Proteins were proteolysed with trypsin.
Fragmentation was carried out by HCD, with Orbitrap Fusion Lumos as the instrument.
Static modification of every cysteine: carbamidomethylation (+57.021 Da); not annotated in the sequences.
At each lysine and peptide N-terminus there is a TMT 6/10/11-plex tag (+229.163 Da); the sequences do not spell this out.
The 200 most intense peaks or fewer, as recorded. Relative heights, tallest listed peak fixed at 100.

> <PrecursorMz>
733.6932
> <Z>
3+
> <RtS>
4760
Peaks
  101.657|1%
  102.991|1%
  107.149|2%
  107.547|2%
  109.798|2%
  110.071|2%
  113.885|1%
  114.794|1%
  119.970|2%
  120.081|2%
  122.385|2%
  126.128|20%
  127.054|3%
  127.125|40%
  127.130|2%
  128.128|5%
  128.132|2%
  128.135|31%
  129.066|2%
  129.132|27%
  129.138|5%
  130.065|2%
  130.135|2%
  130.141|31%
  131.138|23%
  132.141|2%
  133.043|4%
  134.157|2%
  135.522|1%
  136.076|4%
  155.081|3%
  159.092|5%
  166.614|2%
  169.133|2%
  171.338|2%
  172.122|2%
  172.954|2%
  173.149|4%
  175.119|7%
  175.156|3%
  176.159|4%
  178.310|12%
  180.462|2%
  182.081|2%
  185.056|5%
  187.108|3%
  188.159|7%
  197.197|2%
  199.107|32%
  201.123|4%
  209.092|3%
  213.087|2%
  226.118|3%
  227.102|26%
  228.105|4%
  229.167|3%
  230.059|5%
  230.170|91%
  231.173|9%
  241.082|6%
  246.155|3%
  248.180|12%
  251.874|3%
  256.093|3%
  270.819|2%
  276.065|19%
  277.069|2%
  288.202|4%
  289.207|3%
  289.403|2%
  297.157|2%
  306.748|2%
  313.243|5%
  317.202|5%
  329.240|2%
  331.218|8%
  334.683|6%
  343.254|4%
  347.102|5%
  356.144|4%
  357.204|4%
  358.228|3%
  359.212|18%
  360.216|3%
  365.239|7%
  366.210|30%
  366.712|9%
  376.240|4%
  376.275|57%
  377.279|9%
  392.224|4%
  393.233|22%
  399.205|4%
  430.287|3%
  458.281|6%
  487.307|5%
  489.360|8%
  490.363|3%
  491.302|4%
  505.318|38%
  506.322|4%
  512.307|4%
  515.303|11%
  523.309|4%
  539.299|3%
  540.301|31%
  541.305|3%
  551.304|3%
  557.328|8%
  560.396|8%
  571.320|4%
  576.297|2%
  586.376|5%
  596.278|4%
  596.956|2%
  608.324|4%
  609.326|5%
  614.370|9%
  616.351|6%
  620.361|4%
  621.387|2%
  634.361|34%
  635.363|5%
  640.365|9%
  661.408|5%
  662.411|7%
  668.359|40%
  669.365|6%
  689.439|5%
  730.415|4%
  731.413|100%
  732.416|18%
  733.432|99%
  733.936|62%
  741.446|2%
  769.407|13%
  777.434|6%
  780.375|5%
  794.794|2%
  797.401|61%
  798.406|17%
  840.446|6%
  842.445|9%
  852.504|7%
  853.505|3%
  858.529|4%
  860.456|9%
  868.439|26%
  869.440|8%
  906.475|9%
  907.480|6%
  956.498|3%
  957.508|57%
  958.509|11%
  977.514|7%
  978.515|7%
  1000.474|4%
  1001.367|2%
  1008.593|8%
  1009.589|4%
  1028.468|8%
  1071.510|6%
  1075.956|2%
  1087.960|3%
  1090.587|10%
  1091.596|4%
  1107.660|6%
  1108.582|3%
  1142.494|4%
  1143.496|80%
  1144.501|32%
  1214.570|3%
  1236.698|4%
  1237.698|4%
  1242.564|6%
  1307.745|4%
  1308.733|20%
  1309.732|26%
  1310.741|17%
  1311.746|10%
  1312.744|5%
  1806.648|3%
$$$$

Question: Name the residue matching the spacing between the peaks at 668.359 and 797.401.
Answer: The two peaks differ by 129.042; this matches glutamate (E), residue mass 129.043.

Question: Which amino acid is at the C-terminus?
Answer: That is lysine (K).

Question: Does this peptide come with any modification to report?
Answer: No, none.

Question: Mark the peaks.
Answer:
* 376.275 = y1 +K
* 505.318 = y2 +E
* 634.361 = y3 +E
* 731.413 = y4 +P
* 366.210 = y4²⁺
* 860.456 = y5 +E
* 957.508 = y6 +P
* 393.233 = b1 +Y
* 540.301 = b2 +F
* 668.359 = b3 +Q
* 797.401 = b4 +E
* 868.439 = b5 +A
* 1028.468 = b6 +C
* 1143.496 = b7 +D
* 1242.564 = b8 +V
* 487.307 = y2-H2O
* 616.351 = y3-H2O
* 357.204 = y4-H2O²⁺
* 842.445 = y5-H2O
* 780.375 = b4-NH3
* 365.239 = a1
* 512.307 = a2
* 640.365 = a3
* 769.407 = a4
* 840.446 = a5
* 1000.474 = a6
* 1214.570 = a8
* 199.107 = int PE-CO
* 209.092 = int PE-H2O
* 227.102 = int PE
* 276.065 = int CD
* 347.102 = int ACD
* 356.144 = int EPE
* 120.081 = imm F
* 133.043 = imm C(cam)
* 136.076 = imm Y
* 230.170 = cleaved tag
* 126.128 = reporter
* 127.125 = reporter
* 127.130 = reporter
* 128.128 = reporter
* 128.132 = reporter
* 128.135 = reporter
* 129.132 = reporter
* 129.138 = reporter
* 130.135 = reporter
* 130.141 = reporter
* 131.138 = reporter
* 132.141 = reporter iso1
* 228.105 = int PE iso1
* 231.173 = cleaved tag iso1
* 277.069 = int CD iso1
* 366.712 = y4²⁺ iso1
* 377.279 = y1 iso1
* 506.322 = y2 iso1
* 541.305 = b2 iso1
* 635.363 = y3 iso1
* 669.365 = b3 iso1
* 732.416 = y4 iso1
* 798.406 = b4 iso1
* 869.440 = b5 iso1
* 958.509 = y6 iso1
* 1144.501 = b7 iso1

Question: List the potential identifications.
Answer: YFQEACDVPEPEEK
Match confidence: 99%